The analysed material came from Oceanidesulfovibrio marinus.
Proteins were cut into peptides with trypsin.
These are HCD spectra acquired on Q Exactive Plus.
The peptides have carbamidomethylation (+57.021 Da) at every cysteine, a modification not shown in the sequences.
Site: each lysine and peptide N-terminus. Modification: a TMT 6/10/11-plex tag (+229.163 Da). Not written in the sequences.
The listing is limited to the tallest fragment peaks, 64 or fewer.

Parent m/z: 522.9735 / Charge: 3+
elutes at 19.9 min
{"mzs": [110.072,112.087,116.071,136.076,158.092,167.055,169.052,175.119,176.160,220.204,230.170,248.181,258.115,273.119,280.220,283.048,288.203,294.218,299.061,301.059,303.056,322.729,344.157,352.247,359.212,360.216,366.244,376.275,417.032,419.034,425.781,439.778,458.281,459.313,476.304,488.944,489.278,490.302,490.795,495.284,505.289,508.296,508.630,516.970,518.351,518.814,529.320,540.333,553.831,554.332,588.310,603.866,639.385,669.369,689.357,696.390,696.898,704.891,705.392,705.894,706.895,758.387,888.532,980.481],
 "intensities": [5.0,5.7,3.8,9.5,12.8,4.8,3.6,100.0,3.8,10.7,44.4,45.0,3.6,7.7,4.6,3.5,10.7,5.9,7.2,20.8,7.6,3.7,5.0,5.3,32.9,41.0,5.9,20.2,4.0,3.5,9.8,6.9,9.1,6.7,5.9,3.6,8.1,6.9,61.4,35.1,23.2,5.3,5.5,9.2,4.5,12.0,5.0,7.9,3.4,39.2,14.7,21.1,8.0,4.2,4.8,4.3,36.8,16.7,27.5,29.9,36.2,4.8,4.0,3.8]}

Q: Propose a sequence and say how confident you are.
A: KGSFTGAVADR
Confidence: 0.99

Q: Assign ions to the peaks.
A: y1 (175.119) | y6 (588.310) | y7 (689.357) | y10 (980.481) | b1(2+) (294.218) | b2(2+) (322.729) | b3(2+) (366.244) | b4(2+) (439.778) | b5(2+) (490.302) | b6(2+) (518.814) | b7(2+) (554.332) | b8(2+) (603.866) | b9(2+) (639.385) | b10(2+) (696.898) | y1-NH3 (158.092) | y2-NH3 (273.119) | y3-NH3 (344.157) | prec-H2O(3+) (516.970) | imm R-NH3 (112.087) | cleaved tag (230.170)

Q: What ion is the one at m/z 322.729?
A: m/z: 322.729 | Ion: b2(2+) | Description: the first 2 residues (KG), charge 2+

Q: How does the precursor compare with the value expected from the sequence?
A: A theoretical m/z of 522.9717 puts the error at +3.5 ppm.

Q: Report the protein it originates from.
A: Sigma-54-dependent Fis family transcriptional regulator (DQK91_10480, A0A6P1ZGY1), residues 211 to 221.